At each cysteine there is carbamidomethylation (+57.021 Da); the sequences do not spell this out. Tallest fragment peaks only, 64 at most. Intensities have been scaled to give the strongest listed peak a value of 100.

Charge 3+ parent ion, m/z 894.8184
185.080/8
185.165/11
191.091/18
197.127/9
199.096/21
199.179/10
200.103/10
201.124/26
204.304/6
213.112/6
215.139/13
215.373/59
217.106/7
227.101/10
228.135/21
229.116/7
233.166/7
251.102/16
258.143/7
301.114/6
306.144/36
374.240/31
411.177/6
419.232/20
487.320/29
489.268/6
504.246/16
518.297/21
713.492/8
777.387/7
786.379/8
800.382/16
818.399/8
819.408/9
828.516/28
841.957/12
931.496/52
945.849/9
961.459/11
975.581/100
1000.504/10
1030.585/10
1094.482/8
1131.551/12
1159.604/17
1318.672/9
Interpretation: TGFLVGDQISLADYNLFDLLLNLK (0.90)
Elemental formula: C125H196N28O37; Calculated monoisotopic mass: 2681.4316 Da; Matched intensity: 55%; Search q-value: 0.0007; Protein: Glutathione S-transferase (gstp1.1, Q50LC6); Taxon: Danio rerio; Order not shown by the fragments: T1-F3, G6-Q8, S10-L16, N22-K24
Labelled peaks:
| m/z | ion |
|---|---|
| 201.124 | int(IS) |
| 228.135 | int(NL) |
| 229.116 | int(DL) |
| 301.114 | int(GDQ) |
| 306.144 | b3 |
| 374.240 | y3 |
| 419.232 | b4 |
| 487.320 | y4 |
| 489.268 | int(LFDL) |
| 518.297 | b5 |
| 713.492 | y6 |
| 800.382 | b8-H2O |
| 818.399 | b8 |
| 828.516 | y7 |
| 931.496 | b9 |
| 975.581 | y8 |
| 1000.504 | b10-H2O |

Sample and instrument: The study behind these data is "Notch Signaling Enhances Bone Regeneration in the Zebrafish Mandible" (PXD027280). Source organism: Danio rerio. Sample details: material: regenerating mandible tissue. Proteins were subjected to digestion with trypsin. Note that the instrument was Q Exactive HF. Where isotope peaks gave a fragment's charge, it was converted to its singly charged m/z.